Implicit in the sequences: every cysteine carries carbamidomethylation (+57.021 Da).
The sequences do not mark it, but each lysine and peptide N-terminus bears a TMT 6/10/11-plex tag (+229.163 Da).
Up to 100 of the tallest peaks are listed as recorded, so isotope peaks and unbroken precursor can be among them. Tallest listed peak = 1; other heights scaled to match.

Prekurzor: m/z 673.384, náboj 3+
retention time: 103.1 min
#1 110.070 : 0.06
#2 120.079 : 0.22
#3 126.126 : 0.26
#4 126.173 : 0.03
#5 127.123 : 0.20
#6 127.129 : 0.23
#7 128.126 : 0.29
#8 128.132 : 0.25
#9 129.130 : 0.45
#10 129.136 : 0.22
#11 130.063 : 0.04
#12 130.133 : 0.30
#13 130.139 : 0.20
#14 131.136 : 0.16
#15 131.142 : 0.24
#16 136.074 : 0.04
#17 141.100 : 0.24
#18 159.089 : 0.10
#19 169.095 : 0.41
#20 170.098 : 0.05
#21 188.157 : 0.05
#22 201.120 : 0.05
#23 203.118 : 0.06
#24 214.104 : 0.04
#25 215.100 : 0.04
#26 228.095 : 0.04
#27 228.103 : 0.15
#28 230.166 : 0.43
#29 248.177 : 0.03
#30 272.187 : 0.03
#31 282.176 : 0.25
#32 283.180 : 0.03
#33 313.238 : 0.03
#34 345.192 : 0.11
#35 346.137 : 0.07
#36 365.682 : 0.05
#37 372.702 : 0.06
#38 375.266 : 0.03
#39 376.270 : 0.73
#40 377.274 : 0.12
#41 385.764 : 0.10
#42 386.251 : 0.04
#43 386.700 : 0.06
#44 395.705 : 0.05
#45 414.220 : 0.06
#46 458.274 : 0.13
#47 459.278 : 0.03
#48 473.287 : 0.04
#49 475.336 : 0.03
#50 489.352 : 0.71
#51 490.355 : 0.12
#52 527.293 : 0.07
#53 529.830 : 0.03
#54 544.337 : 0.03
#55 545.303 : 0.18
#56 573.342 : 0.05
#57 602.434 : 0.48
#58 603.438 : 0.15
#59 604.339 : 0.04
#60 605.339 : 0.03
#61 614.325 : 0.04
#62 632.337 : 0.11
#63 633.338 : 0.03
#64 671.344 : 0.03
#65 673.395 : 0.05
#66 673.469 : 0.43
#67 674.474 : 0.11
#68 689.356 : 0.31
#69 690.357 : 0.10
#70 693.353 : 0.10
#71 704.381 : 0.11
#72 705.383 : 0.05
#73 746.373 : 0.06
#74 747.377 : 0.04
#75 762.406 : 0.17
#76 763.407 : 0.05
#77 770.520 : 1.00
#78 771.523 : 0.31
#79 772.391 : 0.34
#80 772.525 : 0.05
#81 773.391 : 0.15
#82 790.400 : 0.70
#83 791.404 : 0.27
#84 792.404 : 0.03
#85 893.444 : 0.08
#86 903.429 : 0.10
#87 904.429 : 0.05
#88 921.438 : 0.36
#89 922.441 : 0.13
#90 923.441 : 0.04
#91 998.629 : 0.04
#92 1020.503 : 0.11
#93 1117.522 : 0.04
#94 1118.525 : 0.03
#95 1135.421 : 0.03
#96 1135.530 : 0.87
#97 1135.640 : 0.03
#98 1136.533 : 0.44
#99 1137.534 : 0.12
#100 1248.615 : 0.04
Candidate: DLSSGTMVDIPALIK (firm, 99%)
Modified residues: only the fixed ones
Molecular formula: C84[13C]8H158N18[15N]2O27S
Matched intensity: 85%
Observed mass: 2017.130 Da
Explained peaks:
376.270 y1
489.352 y2
602.434 y3
770.520 y5
385.764 y5^2+
998.629 y7
345.192 b1
458.274 b2
545.303 b3
632.337 b4
689.356 b5
790.400 b6
921.438 b7
1020.503 b8
1135.530 b9
1248.615 b10
527.293 b3-H2O
614.325 b4-H2O
671.344 b5-H2O
772.391 b6-H2O
903.429 b7-H2O
1117.522 b9-H2O
604.339 a4
762.406 a6
893.444 a7
141.100 int PA-CO
169.095 int PA
201.120 int LS
215.100 int VD
282.176 int IPA
346.137 int MVD
230.166 tag ion
126.126 reporter ion
127.123 reporter ion
127.129 reporter ion
128.126 reporter ion
128.132 reporter ion
129.130 reporter ion
129.136 reporter ion
130.133 reporter ion
130.139 reporter ion
131.136 reporter ion
131.142 reporter ion
170.098 int PA isotope
283.180 int IPA isotope
377.274 y1 isotope
459.278 b2 isotope
490.355 y2 isotope
603.438 y3 isotope
633.338 b4 isotope
690.357 b5 isotope
763.407 a6 isotope
771.523 y5 isotope
772.525 y5 2nd isotope
773.391 b6-H2O isotope
791.404 b6 isotope
792.404 b6 2nd isotope
904.429 b7-H2O isotope
922.441 b7 isotope
923.441 b7 2nd isotope
1118.525 b9-H2O isotope
1136.533 b9 isotope
1137.534 b9 2nd isotope

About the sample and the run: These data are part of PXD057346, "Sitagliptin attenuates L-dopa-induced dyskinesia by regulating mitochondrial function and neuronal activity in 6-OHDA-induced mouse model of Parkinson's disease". Organism of origin: Mus musculus. enzyme=trypsin. How were the spectra acquired? On Orbitrap Exploris 240, using HCD.